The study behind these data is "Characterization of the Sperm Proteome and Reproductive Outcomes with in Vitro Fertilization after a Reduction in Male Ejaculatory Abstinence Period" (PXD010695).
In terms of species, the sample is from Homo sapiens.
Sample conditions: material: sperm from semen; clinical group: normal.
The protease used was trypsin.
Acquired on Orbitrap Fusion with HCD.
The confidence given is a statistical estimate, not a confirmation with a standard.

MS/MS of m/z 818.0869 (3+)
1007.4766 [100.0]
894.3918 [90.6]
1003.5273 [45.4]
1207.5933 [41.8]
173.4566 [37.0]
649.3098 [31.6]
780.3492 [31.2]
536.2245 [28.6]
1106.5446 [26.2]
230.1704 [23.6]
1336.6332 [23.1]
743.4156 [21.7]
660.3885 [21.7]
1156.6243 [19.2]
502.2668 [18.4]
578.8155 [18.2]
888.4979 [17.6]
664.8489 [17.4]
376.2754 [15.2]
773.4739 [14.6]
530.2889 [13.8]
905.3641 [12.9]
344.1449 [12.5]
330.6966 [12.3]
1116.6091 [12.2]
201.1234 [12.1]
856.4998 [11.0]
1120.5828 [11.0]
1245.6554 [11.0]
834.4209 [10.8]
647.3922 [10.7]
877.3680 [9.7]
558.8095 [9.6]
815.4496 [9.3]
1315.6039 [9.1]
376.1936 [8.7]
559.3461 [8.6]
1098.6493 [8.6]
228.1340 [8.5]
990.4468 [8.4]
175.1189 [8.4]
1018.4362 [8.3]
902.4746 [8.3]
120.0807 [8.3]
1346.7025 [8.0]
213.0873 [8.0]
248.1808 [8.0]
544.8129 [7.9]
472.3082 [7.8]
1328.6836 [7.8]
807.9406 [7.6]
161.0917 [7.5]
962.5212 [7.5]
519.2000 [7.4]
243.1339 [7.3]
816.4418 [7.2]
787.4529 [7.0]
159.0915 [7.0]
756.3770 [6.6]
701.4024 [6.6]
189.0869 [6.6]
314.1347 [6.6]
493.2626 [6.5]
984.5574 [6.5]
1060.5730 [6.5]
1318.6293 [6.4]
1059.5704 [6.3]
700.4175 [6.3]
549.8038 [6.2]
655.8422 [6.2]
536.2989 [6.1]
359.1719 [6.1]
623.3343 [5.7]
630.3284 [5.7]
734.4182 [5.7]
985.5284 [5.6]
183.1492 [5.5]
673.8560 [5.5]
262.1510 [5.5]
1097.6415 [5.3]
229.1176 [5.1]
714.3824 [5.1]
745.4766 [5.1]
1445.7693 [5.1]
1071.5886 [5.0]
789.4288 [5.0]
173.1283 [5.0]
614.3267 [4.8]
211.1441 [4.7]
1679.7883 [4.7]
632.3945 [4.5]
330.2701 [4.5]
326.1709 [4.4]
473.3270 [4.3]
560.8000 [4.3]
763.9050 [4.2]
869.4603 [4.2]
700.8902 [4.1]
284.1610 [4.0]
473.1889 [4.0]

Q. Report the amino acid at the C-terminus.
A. It is arginine (R).

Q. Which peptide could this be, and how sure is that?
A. {"TSNK[+229.1629]IDDIETVINMLC[+57.0215]NSR": "firm"}

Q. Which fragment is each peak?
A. {"y8": 1007.4766, "y7": 894.3918, "b7": 1003.5273, "y10": 1207.5933, "y5": 649.3098, "y6": 780.3492, "y4": 536.2245, "y9": 1106.5446, "tag ion": 230.1704, "y11": 1336.6332, "b4": 660.3885, "b7^2+": 502.2668, "b6": 888.4979, "b10-18^2+": 664.8489, "b5": 773.4739, "int(IDD)": 344.1449, "b4^2+": 330.6966, "b8": 1116.6091, "int(TV)": 201.1234, "b9": 1245.6554, "y7-17": 877.3680, "b8^2+": 558.8095, "y3": 376.1936, "int(IN)": 228.1340, "y8-17": 990.4468, "y1": 175.1189, "b14^2+": 902.4746, "b10": 1346.7025, "int(NK[+229.1629])": 472.3082, "b10-18": 1328.6836, "a2": 161.0917, "y4-17": 519.2000, "int(IE)": 243.1339, "int(K[+229.1629]IDD)": 701.4024, "b2": 189.0869, "b7-18^2+": 493.2626, "y11-18": 1318.6293, "int(NK[+229.1629]ID)": 700.4175, "b8-18^2+": 549.8038, "int(INM)": 359.1719, "b9^2+": 623.3343, "b10^2+": 673.8560, "y2": 262.1510, "int(ID)": 229.1176, "b11-18^2+": 714.3824, "a5": 745.4766, "b11": 1445.7693, "int(TV-28)": 173.1283, "b9-18^2+": 614.3267, "y14": 1679.7883, "a4": 632.3945, "int(DDIE)": 473.1889}

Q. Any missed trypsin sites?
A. 1, located after K4.

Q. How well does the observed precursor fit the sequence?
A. m/z (calc) = 818.0840; error = +3.6 ppm.

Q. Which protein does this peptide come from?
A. Sperm equatorial segment protein 1 (SPESP1, Q6UW49), residues 289 to 307.

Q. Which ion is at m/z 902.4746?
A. m/z 902.4746 is b14^2+: the first 14 residues (TSNKIDDIETVINM), charge 2+.